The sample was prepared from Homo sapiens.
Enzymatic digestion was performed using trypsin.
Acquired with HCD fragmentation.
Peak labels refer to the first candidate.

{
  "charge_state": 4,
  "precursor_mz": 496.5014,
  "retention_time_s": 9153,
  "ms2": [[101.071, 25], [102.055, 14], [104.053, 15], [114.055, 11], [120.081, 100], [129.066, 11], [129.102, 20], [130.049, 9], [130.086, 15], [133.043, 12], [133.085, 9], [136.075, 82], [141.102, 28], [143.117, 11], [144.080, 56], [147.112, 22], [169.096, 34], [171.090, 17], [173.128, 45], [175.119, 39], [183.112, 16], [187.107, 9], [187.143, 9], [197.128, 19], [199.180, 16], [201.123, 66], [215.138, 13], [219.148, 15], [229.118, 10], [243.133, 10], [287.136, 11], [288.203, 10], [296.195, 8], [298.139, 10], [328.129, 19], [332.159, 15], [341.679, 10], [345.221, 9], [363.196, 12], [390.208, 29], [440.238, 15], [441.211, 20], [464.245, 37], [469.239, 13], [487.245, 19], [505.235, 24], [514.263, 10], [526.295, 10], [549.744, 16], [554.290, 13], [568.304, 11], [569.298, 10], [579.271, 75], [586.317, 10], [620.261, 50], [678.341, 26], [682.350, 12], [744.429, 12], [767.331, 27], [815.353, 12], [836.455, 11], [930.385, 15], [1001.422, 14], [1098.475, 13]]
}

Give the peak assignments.
175.119 is y1, 390.208 is y3, 505.235 is y4, 620.261 is y5, 767.331 is y6, 930.385 is y7, 1001.422 is y8, 1098.475 is y9, 549.744 is y9^2+, 201.123 is b2, 487.245 is b5, 586.317 is b6, 183.112 is b2-18, 469.239 is b5-18, 568.304 is b6-18, 569.298 is b6-17, 173.128 is a2, 141.102 is PA-28 internal, 169.096 is PA internal, 197.128 is VP internal, 287.136 is TNA internal, 332.159 is PAY internal, 101.071 is Imm-Q, 120.081 is Imm-F, 136.075 is Imm-Y

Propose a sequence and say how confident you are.
TVTNAVVTVPAYFN[Deamidated]DSQR
Match probability: 0.99

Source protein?
Heat shock cognate 71 kDa protein (HSPA8, P11142), residues 138 to 155.

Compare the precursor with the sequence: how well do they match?
The error is +1.0 ppm relative to the theoretical m/z of 496.5009.